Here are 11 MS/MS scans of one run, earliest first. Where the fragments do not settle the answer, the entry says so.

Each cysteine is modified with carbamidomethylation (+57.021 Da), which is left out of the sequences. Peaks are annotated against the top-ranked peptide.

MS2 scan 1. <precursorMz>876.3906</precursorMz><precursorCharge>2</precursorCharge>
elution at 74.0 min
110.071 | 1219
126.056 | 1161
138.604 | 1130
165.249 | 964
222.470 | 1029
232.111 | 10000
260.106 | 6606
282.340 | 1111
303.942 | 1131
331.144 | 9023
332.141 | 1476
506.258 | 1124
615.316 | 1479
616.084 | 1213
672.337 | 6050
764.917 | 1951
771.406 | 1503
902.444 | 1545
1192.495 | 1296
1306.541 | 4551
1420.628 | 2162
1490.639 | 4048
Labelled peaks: 615.316: y6, 672.337: y7 +G, 771.406: y8 +V, 902.444: y9 +M, 1306.541: y12 +DCE, 260.106: b2 +CV, 331.144: b3 +A, 232.111: a2
Sequence: CVAIDCEMVGTGPQGR picked at isotope +2 - 0.90
Formula: C69H116N22O25S3 | Calculated monoisotopic mass: 1748.7644 Da | Bond coverage: 7 of 15 | Protein match: Apoptosis-enhancing nuclease (Aen, Q9CZI9) | Organism: Mus musculus

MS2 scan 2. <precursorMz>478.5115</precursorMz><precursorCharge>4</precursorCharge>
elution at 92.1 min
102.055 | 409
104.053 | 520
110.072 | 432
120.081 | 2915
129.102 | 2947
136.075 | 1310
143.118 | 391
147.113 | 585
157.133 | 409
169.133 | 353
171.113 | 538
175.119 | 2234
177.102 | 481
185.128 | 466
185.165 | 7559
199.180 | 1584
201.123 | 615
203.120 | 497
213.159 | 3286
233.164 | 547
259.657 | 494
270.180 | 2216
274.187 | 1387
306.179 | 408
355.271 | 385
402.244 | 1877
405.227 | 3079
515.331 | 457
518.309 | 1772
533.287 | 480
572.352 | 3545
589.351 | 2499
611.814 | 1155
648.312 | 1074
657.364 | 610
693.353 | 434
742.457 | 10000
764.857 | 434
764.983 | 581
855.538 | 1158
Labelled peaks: 175.119: y1 +R, 274.187: y2 +V, 405.227: y3 +M, 203.120: y3^2, 518.309: y4 +L, 259.657: y4^2, 589.351: y5 +A, 611.814: b10^2, 104.053: immonium M, 120.081: immonium F
Sequence: FKM(+15.99)QSLDKDIVALMVR picked at isotope +1 - 0.90
Formula: C84H144N22O24S2 | Calculated monoisotopic mass: 1909.0165 Da | Bond coverage: 6 of 15 | Protein match: DNA topoisomerase 2-alpha (Top2a, Q01320) | Organism: Mus musculus

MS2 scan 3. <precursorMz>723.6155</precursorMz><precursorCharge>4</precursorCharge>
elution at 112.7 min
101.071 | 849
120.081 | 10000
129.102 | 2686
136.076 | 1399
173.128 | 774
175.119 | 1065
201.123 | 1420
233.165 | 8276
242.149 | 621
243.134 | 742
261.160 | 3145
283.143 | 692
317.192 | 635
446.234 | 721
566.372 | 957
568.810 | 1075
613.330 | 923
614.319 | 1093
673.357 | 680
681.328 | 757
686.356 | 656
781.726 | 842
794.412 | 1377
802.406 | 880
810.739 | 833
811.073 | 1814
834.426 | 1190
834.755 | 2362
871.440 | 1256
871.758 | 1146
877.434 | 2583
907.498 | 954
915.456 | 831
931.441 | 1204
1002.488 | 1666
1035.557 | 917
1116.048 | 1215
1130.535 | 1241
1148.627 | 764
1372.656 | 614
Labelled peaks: 175.119: y1 +R, 317.192: y3 +AA, 446.234: y4 +E, 673.357: y6 +QV, 802.406: y7 +E, 931.441: y8 +E, 1002.488: y9 +A, 1130.535: y10 +Q, 686.356: y12^2 +LK, 781.726: y20^3, 810.739: y21^3 +S, 834.426: y22^3 +A, 877.434: y23^3 +E, 261.160: b2 +FL, 1372.656: b12-H2O, 233.165: a2, 173.128: int(SL-CO), 201.123: int(SL), 243.134: int(LE), 101.071: immonium Q, 120.081: immonium F, 811.073: y21^3 M+1, 834.755: y22^3 M+1
Sequence: FLEASLEEVSREELKQAEEQVEAAR picked at isotope +1 - 0.99
Formula: C123H200N34O46 | Calculated monoisotopic mass: 2889.4356 Da | Bond coverage: 13 of 24

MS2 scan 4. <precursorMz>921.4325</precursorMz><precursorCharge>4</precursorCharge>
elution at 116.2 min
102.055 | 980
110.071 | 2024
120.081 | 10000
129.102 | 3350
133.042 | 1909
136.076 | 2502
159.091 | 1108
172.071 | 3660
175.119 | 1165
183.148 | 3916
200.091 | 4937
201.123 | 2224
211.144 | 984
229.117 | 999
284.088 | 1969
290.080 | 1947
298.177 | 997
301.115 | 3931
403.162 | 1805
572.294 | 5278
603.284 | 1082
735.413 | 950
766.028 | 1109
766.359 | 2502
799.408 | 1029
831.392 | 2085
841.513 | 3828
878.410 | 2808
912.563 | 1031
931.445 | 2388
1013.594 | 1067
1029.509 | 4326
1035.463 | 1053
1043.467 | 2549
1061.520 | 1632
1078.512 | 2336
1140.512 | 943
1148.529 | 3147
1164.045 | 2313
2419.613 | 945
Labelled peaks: 175.119: y1 +R, 603.284: y7, 831.392: y9 +DL, 1164.045: b22^2, 102.055: immonium E
Sequence: ADLMDRLQAALDN(+0.98)EAGGRPAMEPGNGSLDLGGDAAGR - 0.30 / ADLMDRLQ(+0.98)AALDNEAGGRPAMEPGNGSLDLGGDAAGR - 0.15 / ADLMDRLQAALDNEAGGRPAMEPGN(+0.98)GSLDLGGDAAGR - 0.05
Same sequence; the site is what is uncertain.

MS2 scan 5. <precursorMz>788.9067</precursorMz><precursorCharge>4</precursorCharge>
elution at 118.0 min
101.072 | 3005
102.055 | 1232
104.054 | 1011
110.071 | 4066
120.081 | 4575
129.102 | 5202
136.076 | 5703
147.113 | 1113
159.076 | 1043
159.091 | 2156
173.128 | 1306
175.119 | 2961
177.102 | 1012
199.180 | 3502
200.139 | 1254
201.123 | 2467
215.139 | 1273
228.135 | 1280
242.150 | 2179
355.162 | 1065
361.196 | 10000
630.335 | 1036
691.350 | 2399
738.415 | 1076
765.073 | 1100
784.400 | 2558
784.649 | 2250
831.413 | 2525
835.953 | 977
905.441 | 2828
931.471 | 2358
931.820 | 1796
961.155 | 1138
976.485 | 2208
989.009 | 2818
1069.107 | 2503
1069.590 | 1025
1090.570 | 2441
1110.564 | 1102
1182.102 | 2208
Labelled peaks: 175.119: y1 +R, 361.196: y2 +W, 691.350: y5 +SKD, 905.441: y7 +DV, 976.485: y8 +A, 831.413: y14^2, 630.335: y16^3 +VK, 961.155: y25^3, 159.076: b2 +TG, 989.009: b18^2, 1182.102: b22^2, 931.471: b26^3, 784.400: parent-H2O^4, 784.649: parent-NH3^4, 173.128: int(LS-CO), 200.139: int(LN-CO), 201.123: int(LS), 228.135: int(LN), 242.150: int(QL), 101.072: immonium Q, 110.071: immonium H, 159.091: immonium W
Sequence: TGLSQLHNALNDVKDIQQ(+0.98)SLADVSKDWR - 0.30 / TGLSQLHNALNDVKDIQ(+0.98)QSLADVSKDWR - 0.25 / TGLSQLHNALNDVKDIQQSLADVSKDWR picked at isotope +1 - 0.15 / TGLSQLHN(+0.98)ALNDVKDIQQSLADVSKDWR - 0.05

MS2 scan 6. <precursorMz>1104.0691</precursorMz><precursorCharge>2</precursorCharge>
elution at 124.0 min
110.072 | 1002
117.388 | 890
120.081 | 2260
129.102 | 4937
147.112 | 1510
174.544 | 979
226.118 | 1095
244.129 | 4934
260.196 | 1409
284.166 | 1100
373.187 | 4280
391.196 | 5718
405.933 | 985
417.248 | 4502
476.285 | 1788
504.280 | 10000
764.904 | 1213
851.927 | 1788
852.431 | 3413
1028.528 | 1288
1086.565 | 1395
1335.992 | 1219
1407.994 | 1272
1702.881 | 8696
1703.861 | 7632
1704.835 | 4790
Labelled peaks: 147.112: y1 +K, 260.196: y2 +I, 1086.565: y9, 851.927: y15^2, 244.129: b2 +DK, 391.196: b3 +F, 504.280: b4 +L, 129.102: y1-H2O, 226.118: b2-H2O, 373.187: b3-H2O, 476.285: a4, 120.081: immonium F, 852.431: y15^2 M+1
Sequence: DKFLPGDSFLNEDLNQLIK picked at isotope +1 - 0.90
Formula: C100H156N24O32 | Calculated monoisotopic mass: 2205.1317 Da | Bond coverage: 6 of 18 | Protein match: Nucleolar complex protein 3 homolog (Noc3l, Q8VI84) | Organism: Mus musculus

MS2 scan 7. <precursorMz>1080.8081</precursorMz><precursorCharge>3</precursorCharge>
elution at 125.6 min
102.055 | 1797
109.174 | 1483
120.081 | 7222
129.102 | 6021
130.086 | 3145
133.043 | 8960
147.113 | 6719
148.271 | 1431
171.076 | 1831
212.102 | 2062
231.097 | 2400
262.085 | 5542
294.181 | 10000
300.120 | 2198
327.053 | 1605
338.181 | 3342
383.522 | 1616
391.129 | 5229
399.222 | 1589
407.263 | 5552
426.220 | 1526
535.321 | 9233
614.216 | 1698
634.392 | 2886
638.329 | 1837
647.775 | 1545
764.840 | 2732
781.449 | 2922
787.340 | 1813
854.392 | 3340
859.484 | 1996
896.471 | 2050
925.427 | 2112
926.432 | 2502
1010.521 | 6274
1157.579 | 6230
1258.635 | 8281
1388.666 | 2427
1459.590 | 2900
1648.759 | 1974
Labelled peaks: 147.113: y1 +K, 294.181: y2 +F, 407.263: y3 +L, 535.321: y4 +Q, 634.392: y5 +V, 781.449: y6 +F, 896.471: y7 +D, 1010.521: y8 +N, 1157.579: y9 +F, 1258.635: y10 +T, 1648.759: y13 +TCE, 338.181: b3 +LSH, 854.392: b8, 925.427: b9 +A, 1459.590: b14, 129.102: y1-H2O, 130.086: y1-NH3, 231.097: int(TE), 262.085: int(TC), 102.055: immonium E, 120.081: immonium F, 133.043: immonium C(cam), 926.432: b9 M+1
Sequence: LSHLNSSDAGCSTEMTCETFNDFVQLFK picked at isotope +2 - 0.99
Formula: C137H208N36O49S3 | Calculated monoisotopic mass: 3237.4053 Da | Bond coverage: 15 of 27 | Protein match: Origin recognition complex subunit 5 (Orc5, Q9WUV0) | Organism: Mus musculus

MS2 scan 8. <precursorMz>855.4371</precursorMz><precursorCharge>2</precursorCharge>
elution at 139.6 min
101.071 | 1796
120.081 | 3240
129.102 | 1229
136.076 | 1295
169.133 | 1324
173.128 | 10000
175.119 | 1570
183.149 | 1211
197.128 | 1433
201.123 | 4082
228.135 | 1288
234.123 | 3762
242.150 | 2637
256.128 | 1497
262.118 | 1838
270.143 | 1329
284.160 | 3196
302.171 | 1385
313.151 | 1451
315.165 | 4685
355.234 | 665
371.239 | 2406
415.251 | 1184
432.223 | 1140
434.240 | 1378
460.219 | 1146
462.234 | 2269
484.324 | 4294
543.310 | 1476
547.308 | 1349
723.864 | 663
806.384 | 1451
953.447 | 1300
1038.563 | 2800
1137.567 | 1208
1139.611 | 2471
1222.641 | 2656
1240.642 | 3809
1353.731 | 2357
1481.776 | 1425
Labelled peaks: 547.308: y5, 806.384: y8 +SGD, 953.447: y9 +F, 1137.567: y11 +AL, 256.128: b2 +(+26.02)-TQ, 313.151: b3 +G, 460.219: b4 +F, 129.102: y1-H2O, 228.135: a2, 432.223: a4, 101.071: immonium Q, 120.081: immonium F
Sequence: (+26.02)-TQGFLALFSGDTGEIK - 0.40

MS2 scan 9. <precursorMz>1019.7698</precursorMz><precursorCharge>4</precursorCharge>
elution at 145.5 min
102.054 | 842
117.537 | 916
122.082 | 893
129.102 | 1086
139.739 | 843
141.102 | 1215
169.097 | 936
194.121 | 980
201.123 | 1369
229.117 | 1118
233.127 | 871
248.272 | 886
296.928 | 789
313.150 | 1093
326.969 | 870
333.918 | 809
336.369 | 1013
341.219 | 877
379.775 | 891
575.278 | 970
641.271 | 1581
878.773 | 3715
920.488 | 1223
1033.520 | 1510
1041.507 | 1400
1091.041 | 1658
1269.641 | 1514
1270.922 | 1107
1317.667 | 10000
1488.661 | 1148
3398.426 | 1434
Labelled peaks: 1033.520: y19^2, 1091.041: y20^2 +D, 1317.667: y25^2, 878.773: y25^3, 229.117: b2 +EV, 129.102: y1-H2O, 641.271: b6-H2O, 102.054: a1, 201.123: a2, 141.102: int(PA-CO), 169.097: int(PA), 341.219: int(IAGV)
Sequence: EVSEDVITDIAGVIPAATIDGIFTACHSGSFDKLEAVVK picked at isotope +1 - 0.60

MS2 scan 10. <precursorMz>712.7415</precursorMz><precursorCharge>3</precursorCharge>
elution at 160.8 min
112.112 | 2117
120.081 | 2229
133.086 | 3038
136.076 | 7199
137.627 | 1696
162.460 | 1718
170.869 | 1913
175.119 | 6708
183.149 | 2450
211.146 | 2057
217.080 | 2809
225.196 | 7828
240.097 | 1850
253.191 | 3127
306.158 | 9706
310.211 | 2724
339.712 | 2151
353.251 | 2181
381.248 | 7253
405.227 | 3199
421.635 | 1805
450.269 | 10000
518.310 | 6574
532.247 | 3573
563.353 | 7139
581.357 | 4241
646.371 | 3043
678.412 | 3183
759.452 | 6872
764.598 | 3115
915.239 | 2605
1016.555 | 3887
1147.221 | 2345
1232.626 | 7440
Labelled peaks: 175.119: y1 +R, 306.158: y2 +M, 405.227: y3 +V, 518.310: y4 +L, 646.371: y5 +Q, 759.452: y6 +L, 1016.555: y8 +EQ, 1232.626: y10 +SE, 253.191: b2 +(+26.02)-LL, 310.211: b3 +G, 381.248: b4 +A, 678.412: b7 +SLP, 450.269: b5-H2O, 563.353: b6-H2O, 112.112: a1, 225.196: a2, 353.251: a4, 183.149: int(LP-CO), 211.146: int(LP), 217.080: int(SE)
Sequence: (+26.02)-LLGASLPLLSEEQLQLVMR - 0.90
Calculated monoisotopic mass: 2135.2024 Da | Bond coverage: 12 of 18 | Protein match: Myb-binding protein 1A (Mybbp1a, Q7TPV4) | Organism: Mus musculus

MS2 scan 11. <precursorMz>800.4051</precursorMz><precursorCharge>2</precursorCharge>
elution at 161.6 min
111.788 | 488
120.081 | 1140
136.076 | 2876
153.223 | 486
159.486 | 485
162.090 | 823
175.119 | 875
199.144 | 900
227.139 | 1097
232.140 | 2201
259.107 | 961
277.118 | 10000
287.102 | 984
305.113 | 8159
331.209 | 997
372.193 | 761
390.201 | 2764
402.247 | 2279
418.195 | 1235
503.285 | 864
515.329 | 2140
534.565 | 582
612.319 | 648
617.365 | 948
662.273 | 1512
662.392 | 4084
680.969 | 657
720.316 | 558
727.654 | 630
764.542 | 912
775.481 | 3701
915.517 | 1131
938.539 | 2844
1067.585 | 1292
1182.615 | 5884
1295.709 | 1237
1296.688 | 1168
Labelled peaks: 175.119: y1 +R, 232.140: y2 +G, 331.209: y3 +V, 402.247: y4 +A, 515.329: y5 +L, 662.392: y6 +F, 775.481: y7 +I, 938.539: y8 +Y, 1067.585: y9 +E, 1182.615: y10 +D, 1295.709: y11 +L, 305.113: b2 +(+42.01)-DF, 418.195: b3 +L, 662.273: b5 +DE, 287.102: b2-H2O, 277.118: a2, 390.201: a3, 120.081: immonium F, 136.076: immonium Y
Sequence: (+42.01)-DFLDEYIFLAVGR - 0.85
Formula: C76H110N16O22 | Calculated monoisotopic mass: 1598.7981 Da | Bond coverage: 11 of 12

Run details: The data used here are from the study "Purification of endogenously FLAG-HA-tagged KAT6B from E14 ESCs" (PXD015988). The origin of the sample is Mus musculus. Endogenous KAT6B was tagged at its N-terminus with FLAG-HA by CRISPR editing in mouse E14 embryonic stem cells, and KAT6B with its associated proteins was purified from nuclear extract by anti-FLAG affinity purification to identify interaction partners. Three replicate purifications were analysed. Conditions of this sample: strain: E14 embryonic stem cells; material: nuclear extract; genotype: endogenous N-terminal FLAG-HA-tagged Kat6b; treatment: FLAG affinity purification, bait KAT6B; extract: anti-FLAG pull-down eluate, in-gel trypsin digest. The digesting enzyme was trypsin. Precursors were fragmented using HCD; instrument: Orbitrap Fusion Lumos.